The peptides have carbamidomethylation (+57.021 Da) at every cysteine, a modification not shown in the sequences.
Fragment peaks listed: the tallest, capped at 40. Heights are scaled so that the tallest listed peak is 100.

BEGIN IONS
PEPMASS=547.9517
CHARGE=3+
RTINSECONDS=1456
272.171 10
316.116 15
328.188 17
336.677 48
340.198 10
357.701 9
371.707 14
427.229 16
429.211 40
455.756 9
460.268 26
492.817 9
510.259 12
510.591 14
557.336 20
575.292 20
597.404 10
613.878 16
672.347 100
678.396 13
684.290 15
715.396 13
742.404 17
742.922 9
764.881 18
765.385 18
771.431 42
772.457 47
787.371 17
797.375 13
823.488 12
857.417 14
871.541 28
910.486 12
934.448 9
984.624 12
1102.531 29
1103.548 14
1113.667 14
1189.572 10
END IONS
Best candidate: IPNKSPAFDPDWVR
Probability correct: 0.99
Next best: none
Molecular formula: C76H112N20O21; Calculated mass: 1640.8311 Da; Cleavages seen: 8 of 13; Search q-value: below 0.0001; From protein: Peptidase, M20 (Glutamate carboxypeptidase) family (MXAN_0543, Q1DEW1); Taxon: Myxococcus xanthus; Order not fixed by the main ion series: P2-K4, P6-A7, W12-R14
Annotated peaks: y5^2+ 336.677; internal PNK 340.198; internal PNKS 427.229; y3 460.268; y13^3+ 510.259; y13^3+ isotope 510.591; y4 575.292; y5 672.347; y13^2+ 764.881; y13^2+ isotope 765.385; y6 787.371; y7 934.448; y9 1102.531; y10 1189.572

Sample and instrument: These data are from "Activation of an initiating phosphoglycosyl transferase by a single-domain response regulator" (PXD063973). The sample is from Myxococcus xanthus DK 1622. Proteins were cut into peptides with trypsin. Which instrument and fragmentation? Orbitrap Exploris 480 and HCD.